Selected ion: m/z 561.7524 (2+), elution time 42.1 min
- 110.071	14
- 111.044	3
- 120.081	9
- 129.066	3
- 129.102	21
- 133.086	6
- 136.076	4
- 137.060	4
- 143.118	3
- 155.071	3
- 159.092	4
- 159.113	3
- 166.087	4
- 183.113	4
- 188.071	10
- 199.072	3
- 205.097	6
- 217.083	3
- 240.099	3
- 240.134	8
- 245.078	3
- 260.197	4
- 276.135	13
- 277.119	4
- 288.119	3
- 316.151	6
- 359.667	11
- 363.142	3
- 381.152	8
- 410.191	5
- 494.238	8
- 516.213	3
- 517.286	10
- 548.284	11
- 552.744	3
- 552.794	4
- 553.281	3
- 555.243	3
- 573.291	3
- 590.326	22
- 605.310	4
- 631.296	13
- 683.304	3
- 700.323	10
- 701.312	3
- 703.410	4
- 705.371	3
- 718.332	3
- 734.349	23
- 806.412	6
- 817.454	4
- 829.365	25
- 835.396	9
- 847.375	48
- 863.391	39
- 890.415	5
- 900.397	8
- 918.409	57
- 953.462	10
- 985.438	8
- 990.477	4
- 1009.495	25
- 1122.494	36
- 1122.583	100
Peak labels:
y1 205.097
y2 276.135
y8 985.438
b3 381.152
b4 494.238
b5 631.296
b5²⁺ 316.151
b6 718.332
b6²⁺ 359.667
b7 847.375
b8 918.409
b3-H2O 363.142
b6-H2O 700.323
b7-H2O 829.365
b8-H2O 900.397
a8 890.415
p-H2O²⁺ 552.744
p 1122.494
internal SEA 288.119
Imm-H 110.071
Imm-W 159.092
ID: HQDLHSEAW (confidence 0.99)
Modifications: none
Chemical formula: C49H67N15O16
Theoretical neutral mass: 1121.4890 Da

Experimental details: The origin of the sample is Homo sapiens. Recorded for this sample: material: primary tumor tissue (colon); clinical group: gastrointestinal stromal tumor; extract: HLA class I peptides (W6/32 immunoprecipitation). No protease was used to prepare these peptides. The mass spectrometer was Orbitrap Ascend.